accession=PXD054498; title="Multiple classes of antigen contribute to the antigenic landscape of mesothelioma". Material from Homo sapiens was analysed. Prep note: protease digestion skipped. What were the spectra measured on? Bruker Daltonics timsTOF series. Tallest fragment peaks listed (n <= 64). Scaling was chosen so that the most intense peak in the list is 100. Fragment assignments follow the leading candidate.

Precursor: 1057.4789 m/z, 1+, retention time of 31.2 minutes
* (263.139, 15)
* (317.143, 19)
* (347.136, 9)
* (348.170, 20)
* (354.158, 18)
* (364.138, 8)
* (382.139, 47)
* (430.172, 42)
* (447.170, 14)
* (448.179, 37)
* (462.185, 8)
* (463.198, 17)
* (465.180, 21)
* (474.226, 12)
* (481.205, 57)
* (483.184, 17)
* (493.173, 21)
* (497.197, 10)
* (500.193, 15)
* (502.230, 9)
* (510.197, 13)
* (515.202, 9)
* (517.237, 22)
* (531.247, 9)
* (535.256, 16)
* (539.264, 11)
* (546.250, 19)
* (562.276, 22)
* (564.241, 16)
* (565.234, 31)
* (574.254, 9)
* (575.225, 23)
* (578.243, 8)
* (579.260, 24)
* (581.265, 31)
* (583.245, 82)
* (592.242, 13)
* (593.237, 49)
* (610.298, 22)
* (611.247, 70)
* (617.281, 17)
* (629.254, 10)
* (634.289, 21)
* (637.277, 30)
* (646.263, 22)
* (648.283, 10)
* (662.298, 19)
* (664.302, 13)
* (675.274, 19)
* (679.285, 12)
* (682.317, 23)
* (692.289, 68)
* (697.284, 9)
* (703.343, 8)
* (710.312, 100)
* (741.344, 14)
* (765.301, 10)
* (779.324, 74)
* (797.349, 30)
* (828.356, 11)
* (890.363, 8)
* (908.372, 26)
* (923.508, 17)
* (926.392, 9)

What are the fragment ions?
y3 +SEL 348.170
y5 +YV 610.298
y6 +M 741.344
y7 +S 828.356
b3 +TQS 317.143
b4 +M 448.179
b5 +Y 611.247
b6 +V 710.312
b7 +S 797.349
b8 +E 926.392
b4-H2O 430.172
b5-H2O 593.237
b6-H2O 692.289
b7-H2O 779.324
b8-H2O 908.372
a5 583.245
a6 682.317
int. QSM 347.136
int. SMY 382.139
int. SMYV 481.205
int. QSMY 510.197

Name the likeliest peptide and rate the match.
TQSMYVSEL
Estimated confidence: 99%